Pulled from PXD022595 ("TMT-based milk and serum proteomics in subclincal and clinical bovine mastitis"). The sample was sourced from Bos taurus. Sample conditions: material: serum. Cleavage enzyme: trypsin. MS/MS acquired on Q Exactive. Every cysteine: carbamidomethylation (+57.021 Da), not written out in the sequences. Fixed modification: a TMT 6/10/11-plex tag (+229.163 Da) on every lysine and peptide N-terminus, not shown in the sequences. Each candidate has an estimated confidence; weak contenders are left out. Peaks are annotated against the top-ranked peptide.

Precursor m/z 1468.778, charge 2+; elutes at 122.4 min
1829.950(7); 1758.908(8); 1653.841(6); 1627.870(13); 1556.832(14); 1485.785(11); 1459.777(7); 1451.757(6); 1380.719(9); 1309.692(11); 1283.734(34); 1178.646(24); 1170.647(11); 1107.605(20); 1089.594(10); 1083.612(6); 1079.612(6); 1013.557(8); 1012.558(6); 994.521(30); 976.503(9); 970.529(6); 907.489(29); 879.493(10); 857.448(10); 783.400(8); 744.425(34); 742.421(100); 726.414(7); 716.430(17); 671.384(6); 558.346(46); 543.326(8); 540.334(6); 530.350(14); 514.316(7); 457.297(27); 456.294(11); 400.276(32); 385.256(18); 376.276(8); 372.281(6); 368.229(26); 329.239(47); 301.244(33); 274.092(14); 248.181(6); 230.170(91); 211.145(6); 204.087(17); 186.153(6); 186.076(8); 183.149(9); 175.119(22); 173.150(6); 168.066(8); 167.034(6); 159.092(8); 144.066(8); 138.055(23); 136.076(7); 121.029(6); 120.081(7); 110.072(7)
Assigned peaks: Imm-Y (136.076), Imm-W (159.092), y1+ (175.119), int(PL-CO) (183.149), int(PL) (211.145), cleaved tag (230.170), a1+ (301.244), b1+ (329.239), y3-NH3+ (368.229), a2+ (372.281), y3+ (385.256), b2+ (400.276), y4+ (456.294), b3+ (457.297), a4+ (530.350), b4-H2O+ (540.334), y5+ (543.326), b4+ (558.346), y6+ (671.384), a5+ (716.430), b5-H2O+ (726.414), y7+ (742.421), b5+ (744.425), y8+ (857.448), a6+ (879.493), b6+ (907.489), y9+ (970.529), b7-H2O+ (976.503), b7+ (994.521), a8+ (1079.612), y10+ (1083.612), b8-H2O+ (1089.594), b8+ (1107.605), y11+ (1170.647), b9+ (1178.646), y12+ (1283.734), b10+ (1309.692), b11+ (1380.719), b12+ (1451.757), precursor-H2O++ (1459.777), y14+ (1485.785), y15+ (1556.832), y16+ (1627.870), y17+ (1758.908), y18+ (1829.950)
Call: VAGTWYSLAMAASDISLLDAQSAPLR, 99%
Mods: only the fixed ones | Intensity explained: 84% | Cleavages seen: 23 of 25 | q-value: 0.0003 | Residues whose order the peaks leave open: S13-D14, P24-L25